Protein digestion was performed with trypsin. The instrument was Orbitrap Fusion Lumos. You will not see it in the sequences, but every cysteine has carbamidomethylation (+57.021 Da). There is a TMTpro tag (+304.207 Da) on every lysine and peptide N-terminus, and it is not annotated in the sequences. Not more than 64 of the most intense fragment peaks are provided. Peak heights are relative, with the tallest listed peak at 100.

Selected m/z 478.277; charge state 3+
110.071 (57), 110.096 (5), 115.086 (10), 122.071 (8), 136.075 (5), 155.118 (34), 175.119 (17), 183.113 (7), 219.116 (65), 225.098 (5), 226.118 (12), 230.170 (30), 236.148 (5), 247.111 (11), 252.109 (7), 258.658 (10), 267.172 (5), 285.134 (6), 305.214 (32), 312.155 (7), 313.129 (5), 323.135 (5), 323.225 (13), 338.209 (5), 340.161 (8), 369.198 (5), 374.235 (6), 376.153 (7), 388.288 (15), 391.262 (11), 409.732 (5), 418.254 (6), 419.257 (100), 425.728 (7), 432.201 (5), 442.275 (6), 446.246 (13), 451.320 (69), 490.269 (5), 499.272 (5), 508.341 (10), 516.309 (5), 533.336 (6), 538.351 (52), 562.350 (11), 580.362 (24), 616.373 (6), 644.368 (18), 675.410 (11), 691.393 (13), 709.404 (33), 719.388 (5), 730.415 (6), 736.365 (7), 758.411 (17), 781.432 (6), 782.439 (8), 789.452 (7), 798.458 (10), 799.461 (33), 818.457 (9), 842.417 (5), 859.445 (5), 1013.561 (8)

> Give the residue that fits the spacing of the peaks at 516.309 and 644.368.
Measured gap 128.059 versus residue mass 128.059: a match to glutamine (Q).

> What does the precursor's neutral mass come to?
Neutral mass = 3 × (m/z − 1.00728) = 1431.809 Da.

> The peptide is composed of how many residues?
The peptide is 7 residues long.

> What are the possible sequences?
1) NPQNHSK (confident, 99%)

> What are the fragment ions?
110.071 H immonium, 305.214 tag ion, 338.209 y3^2+, 340.161 int. PQN, 391.262 a1, 419.257 b1, 451.320 y1, 499.272 y6-NH3^2+, 516.309 b2, 538.351 y2, 616.373 a3, 644.368 b3, 675.410 y3, 730.415 a4, 758.411 b4, 789.452 y4

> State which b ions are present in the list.
b1, b2, b3 and b4.

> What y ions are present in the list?
y1, y2, y3 and y4.

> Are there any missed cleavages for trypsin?
None.